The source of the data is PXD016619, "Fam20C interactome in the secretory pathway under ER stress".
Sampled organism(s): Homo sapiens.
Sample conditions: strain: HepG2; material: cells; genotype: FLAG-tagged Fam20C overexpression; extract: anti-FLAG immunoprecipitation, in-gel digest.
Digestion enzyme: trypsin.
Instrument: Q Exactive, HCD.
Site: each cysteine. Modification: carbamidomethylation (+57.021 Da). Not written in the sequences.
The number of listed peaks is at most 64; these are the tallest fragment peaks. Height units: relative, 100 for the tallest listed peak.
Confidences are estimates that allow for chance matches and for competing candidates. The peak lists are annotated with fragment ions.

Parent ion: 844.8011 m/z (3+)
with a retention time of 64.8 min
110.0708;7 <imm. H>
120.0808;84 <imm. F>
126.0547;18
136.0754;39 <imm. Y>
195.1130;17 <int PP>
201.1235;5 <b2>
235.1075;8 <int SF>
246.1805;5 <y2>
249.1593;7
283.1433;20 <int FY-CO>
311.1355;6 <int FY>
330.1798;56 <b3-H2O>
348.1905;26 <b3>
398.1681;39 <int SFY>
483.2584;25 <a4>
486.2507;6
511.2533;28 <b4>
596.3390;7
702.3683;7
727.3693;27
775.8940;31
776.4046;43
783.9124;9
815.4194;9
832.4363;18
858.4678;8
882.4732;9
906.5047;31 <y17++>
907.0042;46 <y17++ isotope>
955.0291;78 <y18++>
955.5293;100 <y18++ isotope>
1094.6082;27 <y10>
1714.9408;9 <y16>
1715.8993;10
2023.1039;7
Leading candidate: ISFYIPPPATHTLPTHLSAEIVK [90%]
Mods: none; Molecular formula: C120H186N28O32; Monoisotopic mass: 2531.3788 Da; Error: +1.1 ppm; Explained intensity: 75%; Bond coverage: 8 of 22; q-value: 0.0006; Organism: Homo sapiens; Order taken from the database: I1-S2, P8-L13, P14-I21, V22-K23